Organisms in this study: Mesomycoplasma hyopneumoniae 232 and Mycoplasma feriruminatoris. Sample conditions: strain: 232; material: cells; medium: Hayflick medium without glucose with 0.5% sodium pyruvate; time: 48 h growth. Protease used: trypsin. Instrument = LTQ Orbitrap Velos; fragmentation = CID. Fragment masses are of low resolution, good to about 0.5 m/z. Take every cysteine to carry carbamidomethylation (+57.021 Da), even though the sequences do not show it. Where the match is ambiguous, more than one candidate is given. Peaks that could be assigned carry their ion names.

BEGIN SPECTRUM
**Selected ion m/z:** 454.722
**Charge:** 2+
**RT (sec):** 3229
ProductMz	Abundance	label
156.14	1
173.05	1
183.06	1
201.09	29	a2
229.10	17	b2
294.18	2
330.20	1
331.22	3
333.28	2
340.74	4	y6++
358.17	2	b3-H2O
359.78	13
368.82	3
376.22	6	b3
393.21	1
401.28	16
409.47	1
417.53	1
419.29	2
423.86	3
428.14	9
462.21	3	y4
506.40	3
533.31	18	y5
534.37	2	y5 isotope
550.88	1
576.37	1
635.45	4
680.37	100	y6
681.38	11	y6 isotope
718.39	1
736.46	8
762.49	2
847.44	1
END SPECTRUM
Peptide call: DIFAEADK (confidence 99%)
Modifications: none | Calculated monoisotopic mass: 907.4287 Da | Intensity explained: 70% | Backbone bonds with an ion: 3 of 7 | Protein's organism: Mesomycoplasma hyopneumoniae | Measured neutral mass: 907.429 Da